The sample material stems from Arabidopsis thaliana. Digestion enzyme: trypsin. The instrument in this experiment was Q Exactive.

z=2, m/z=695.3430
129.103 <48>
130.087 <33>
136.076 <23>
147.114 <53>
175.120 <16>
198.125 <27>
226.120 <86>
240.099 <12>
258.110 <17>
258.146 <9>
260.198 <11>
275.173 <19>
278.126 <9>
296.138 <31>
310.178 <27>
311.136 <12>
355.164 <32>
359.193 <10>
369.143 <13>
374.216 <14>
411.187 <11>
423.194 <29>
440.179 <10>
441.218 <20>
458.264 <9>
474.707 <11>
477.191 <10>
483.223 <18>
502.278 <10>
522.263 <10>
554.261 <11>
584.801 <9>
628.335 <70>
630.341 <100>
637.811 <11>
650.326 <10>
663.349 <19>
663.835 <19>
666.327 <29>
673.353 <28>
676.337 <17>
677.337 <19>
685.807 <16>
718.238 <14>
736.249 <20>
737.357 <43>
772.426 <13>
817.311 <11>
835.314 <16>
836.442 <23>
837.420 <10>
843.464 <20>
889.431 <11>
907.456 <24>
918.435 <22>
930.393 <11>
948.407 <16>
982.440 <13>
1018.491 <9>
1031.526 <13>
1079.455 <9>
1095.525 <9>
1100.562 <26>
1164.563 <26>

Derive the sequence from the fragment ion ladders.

For the precursor at m/z 695.3430 in charge state 2+, the neutral mass is 1388.671 Da.

y series read C-terminus first; origin at water plus a proton (19.018):
y1 147.114: +128.096 = K
y3 423.194: +276.080 = maybe E + M(+15.99); order not shown
y4 522.263: +99.069 = V
y5 650.326: +128.063 = Q
y6 737.357: +87.031 = S
y8 907.456: +170.099 = maybe A + V, or G + L/I; order not shown
y10 1164.563: +257.107 = maybe A + W, or E + Q; order not shown
From the last y ion to the intact peptide (MH+): 225.12 = maybe P + Q; order not shown

b ladder, starting at 1.007 for a proton, read from the N-terminus:
b2 226.120: +225.113 = maybe P + Q; order not shown
b3 355.164: +129.044 = E
b4 483.223: +128.059 = Q
b5 554.261: +71.038 = A

Across the two ladders, b 554.261 to the complement of y 737.357: 99.07 = V

Partial sequence: [225.113 Da]EQAVSQV[276.080 Da]K.

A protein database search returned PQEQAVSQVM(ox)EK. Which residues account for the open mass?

225.113: PQ, 225.111 by calculation
276.080: M(ox)E, 276.078 by calculation
Peptide mass: 1388.661 Da (calculated).

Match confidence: 99%
Fragment annotation:
  226.120 b2
  147.114 y1
  129.103 y1-H2O
  737.357 y6
  130.087 y1-NH3
  355.164 b3
  423.194 y3
  673.353 y6-CH4SO
  198.125 a2
  1100.562 y10-CH4SO
  1164.563 y10
  907.456 y8
  843.464 y8-CH4SO
  483.223 b4
  772.426 y7-CH4SO
  554.261 b5
  637.811 y11-H2O++
  650.326 y5
  359.193 y3-CH4SO
  522.263 y4
  458.264 y4-CH4SO
  258.146 y2-H2O
  1018.491 y9-NH3